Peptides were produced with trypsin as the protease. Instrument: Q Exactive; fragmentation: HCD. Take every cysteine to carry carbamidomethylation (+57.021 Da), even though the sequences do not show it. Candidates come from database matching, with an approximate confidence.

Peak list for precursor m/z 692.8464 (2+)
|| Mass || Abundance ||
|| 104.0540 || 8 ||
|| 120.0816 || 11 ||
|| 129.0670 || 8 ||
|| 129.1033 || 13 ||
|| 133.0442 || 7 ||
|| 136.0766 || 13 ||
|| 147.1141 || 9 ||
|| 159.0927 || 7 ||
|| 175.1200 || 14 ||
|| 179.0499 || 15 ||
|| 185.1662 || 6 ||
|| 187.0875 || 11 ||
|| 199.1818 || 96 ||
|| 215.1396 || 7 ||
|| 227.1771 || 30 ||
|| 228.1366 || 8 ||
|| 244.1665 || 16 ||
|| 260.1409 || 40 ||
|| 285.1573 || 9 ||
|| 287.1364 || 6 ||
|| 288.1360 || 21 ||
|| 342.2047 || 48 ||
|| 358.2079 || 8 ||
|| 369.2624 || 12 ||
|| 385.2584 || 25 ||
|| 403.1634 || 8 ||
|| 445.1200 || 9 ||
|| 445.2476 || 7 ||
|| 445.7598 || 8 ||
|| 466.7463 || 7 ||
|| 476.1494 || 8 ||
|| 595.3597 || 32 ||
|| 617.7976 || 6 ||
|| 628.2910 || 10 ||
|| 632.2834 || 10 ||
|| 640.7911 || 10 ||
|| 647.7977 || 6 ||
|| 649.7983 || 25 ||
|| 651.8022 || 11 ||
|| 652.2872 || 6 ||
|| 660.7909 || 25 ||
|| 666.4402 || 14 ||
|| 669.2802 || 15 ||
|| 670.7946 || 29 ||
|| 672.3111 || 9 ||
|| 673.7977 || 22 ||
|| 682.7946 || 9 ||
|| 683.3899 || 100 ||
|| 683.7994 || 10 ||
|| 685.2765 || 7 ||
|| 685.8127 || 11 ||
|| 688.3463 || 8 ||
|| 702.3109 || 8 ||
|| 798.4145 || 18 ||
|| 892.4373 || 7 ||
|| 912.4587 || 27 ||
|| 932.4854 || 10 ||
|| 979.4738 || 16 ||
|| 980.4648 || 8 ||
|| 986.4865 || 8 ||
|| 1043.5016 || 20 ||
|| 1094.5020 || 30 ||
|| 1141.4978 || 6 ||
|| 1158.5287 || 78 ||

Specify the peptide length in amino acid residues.
12 residues in total.

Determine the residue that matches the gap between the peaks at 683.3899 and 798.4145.
Gap of 115.0246 observed, consistent with residue mass 115.0269 for aspartate (D).

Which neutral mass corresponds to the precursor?
1383.678 Da, from (m/z − 1.00728) × 2.

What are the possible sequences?
IIDMNDPSNPIR
Estimated confidence: firm
Lower-ranked matches: none

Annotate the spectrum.
imm(M) at 104.05 | y1 at 175.12 | a2 at 199.18 | b2 at 227.18 | b3 at 342.20 | y3 at 385.26 | int DMND at 476.15 | y6 at 683.39 | b6 at 702.31 | y7 at 798.41 | y8 at 912.46 | y9 at 1043.50 | y10-NH3 at 1141.50 | y10 at 1158.53

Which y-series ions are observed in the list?
y1, y3, y6, y7, y8, y9 and y10.

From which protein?
Clathrin heavy chain 1 (CLTC, Q00610), residues 52 to 63.